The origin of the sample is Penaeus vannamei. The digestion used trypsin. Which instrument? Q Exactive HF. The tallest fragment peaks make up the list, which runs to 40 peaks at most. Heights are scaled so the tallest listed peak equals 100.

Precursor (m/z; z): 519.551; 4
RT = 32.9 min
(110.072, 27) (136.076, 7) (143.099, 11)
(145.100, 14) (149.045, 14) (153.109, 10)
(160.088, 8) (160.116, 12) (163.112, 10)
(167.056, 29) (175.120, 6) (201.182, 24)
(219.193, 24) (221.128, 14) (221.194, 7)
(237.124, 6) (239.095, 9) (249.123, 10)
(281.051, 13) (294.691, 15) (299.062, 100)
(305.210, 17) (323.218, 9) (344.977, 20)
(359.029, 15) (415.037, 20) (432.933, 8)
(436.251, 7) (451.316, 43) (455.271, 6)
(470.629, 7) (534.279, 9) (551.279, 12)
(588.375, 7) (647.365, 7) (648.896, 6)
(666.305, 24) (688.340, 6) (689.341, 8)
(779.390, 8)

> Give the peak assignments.
- y1, 451.316
- y2, 588.375
- y2++, 294.691
- y5++, 648.896
- y5+++, 432.933
- y6+++, 470.629
- b1, 436.251
- b2, 551.279
- b3, 666.305
- b4, 779.390
- immonium H, 110.072
- intact tag, 305.210

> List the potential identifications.
[+304.2054]-MDN[+0.9840]IFK[+304.2054]EHK[+304.2054]
Chance of being right: 0.98

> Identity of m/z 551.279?
The ion at m/z 551.279 is b2, corresponding to the first 2 residues (MD), charge 1+.

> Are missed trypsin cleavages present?
Yes; the enzyme missed 1, after K6.